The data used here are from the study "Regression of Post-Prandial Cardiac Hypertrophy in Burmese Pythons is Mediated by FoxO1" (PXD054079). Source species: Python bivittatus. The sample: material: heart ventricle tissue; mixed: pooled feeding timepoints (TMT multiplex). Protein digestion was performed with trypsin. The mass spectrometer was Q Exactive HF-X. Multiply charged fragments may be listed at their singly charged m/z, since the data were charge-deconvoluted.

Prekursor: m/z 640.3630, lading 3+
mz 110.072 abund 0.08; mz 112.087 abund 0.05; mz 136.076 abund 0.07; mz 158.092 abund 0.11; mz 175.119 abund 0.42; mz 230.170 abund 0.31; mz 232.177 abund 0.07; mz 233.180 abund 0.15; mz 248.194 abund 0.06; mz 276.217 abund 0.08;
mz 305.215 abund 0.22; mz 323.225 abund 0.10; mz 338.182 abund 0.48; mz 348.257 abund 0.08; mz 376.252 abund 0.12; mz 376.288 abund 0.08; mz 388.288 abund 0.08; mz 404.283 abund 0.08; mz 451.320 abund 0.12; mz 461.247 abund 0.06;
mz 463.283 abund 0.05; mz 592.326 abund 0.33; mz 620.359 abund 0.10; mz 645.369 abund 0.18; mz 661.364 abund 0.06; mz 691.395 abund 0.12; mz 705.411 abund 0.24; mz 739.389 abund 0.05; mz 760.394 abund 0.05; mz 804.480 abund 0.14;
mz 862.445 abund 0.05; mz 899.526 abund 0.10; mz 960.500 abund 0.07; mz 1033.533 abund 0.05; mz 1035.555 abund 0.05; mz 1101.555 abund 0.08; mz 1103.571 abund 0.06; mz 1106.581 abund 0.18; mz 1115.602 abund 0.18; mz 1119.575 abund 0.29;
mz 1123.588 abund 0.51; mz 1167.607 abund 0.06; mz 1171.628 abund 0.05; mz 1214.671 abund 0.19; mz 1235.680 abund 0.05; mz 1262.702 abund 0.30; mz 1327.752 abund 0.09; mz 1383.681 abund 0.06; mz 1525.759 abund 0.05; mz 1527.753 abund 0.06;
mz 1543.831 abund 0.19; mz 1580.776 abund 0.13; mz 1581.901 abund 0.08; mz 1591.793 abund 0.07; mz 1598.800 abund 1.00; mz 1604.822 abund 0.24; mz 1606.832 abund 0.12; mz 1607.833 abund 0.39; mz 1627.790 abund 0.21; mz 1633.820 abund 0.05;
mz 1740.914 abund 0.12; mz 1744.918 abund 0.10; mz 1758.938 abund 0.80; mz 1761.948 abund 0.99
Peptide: (+304.21)-ASEIVSEK(+304.21)EYR - 99%
Intensity explained: 29%
Bond coverage: 8 of 10
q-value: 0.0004
Organism: Python bivittatus
Order taken from the database: S6-E7, K8-E9
Fragment ions: 338.182 y2, 175.119 y1, 592.326 b3, 705.411 b4, 305.215 intact tag, 1543.831 y10, 1214.671 y7, 1115.602 y6, 804.480 b5, 376.252 b1, 691.395 internal EK(+304.21)E, 158.092 y1-NH3, 899.526 y4, 1327.752 y8, 348.257 a1, 1581.901 b9, 136.076 immonium Y, 463.283 b2, 112.087 immonium R-NH3